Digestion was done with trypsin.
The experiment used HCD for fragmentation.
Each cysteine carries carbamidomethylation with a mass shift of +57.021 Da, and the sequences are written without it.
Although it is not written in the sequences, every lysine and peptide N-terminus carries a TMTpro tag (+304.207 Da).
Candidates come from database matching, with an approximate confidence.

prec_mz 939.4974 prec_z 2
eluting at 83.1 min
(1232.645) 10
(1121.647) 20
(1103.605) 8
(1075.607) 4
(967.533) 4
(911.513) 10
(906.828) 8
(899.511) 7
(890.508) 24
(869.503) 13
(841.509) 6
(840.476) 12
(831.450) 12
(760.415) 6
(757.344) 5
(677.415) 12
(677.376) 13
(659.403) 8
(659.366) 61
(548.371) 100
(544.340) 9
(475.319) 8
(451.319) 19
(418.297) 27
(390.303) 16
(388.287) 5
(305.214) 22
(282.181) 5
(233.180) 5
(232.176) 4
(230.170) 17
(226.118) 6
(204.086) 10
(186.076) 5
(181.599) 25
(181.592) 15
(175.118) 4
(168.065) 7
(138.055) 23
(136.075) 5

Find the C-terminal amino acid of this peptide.
It is lysine (K).

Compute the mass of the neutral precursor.
1876.980 Da. Working: subtract the proton mass 1.00728 from the m/z, then multiply by 2.

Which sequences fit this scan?
IGS[Phospho]DPLAYEPK, probability 99%

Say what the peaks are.
Imm-Y (136.075); int(PLA) (282.181); tag ion (305.214); a1+ (390.303); b1+ (418.297); y1+ (451.319); b2+ (475.319); b3-H3PO4+ (544.340); y2+ (548.371); b4-H3PO4+ (659.366); y3-H2O+ (659.403); y3+ (677.415); b4+ (757.344); y4+ (840.476); b6-H3PO4+ (869.503); precursor-H3PO4++ (890.508); y5+ (911.513); b8-H3PO4+ (1103.605); y7+ (1121.647); b9-H3PO4+ (1232.645)

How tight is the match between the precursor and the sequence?
The mass error is -1.6 ppm, as the calculated m/z is 939.4989.

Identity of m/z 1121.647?
The ion y7+ accounts for m/z 1121.647: the last 7 residues (PLAYEPK), charge 1+.

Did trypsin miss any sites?
None present.

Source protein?
Sodium/hydrogen exchanger 1 (Slc9a1, Q61165), residues 705 to 715.